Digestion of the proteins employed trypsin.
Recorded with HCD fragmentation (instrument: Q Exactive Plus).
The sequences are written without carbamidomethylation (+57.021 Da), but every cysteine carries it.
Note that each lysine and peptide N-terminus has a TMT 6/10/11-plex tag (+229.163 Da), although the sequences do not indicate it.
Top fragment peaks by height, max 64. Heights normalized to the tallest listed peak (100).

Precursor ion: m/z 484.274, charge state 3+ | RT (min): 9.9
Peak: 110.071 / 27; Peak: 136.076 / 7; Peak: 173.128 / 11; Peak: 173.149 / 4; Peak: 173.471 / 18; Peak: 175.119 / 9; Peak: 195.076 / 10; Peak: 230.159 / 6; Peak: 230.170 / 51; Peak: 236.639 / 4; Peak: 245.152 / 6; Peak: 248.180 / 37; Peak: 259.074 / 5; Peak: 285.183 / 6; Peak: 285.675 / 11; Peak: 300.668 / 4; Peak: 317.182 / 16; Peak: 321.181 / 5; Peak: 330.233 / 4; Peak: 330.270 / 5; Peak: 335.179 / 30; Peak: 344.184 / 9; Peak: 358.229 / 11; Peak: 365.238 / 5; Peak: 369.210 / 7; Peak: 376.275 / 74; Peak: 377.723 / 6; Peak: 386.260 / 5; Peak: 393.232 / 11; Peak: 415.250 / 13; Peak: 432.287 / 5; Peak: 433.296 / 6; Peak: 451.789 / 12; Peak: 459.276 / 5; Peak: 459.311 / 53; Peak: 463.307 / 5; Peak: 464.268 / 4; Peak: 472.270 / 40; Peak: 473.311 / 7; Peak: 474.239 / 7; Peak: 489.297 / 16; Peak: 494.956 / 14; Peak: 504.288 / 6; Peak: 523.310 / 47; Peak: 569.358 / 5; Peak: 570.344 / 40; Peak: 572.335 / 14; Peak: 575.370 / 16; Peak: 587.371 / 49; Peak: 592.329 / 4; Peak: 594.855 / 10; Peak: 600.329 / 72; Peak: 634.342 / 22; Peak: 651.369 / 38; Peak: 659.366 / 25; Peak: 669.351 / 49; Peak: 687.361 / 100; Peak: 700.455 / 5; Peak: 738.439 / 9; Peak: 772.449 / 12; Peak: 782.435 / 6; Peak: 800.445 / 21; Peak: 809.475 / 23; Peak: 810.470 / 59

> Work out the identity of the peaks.
376.28 (y1), 523.31 (y2), 651.37 (y3), 358.23 (b1), 415.25 (b2), 472.27 (b3), 600.33 (b4), 687.36 (b5), 800.45 (b6), 459.31 (y2-CH4SO), 587.37 (y3-CH4SO), 634.34 (y3-NH3), 700.46 (y4-CH4SO), 669.35 (b5-H2O), 782.44 (b6-H2O), 330.23 (a1), 572.34 (a4), 659.37 (a5), 772.45 (a6), 230.17 (intact tag)

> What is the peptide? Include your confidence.
QGGQSLQM[Oxidation]K
Confidence: 0.99

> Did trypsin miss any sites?
Missed sites: 0.

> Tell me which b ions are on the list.
b1, b2, b3, b4, b5 and b6.

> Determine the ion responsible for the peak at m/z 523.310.
What appears at m/z 523.310 is y2, namely the last 2 residues (MK), charge 1+.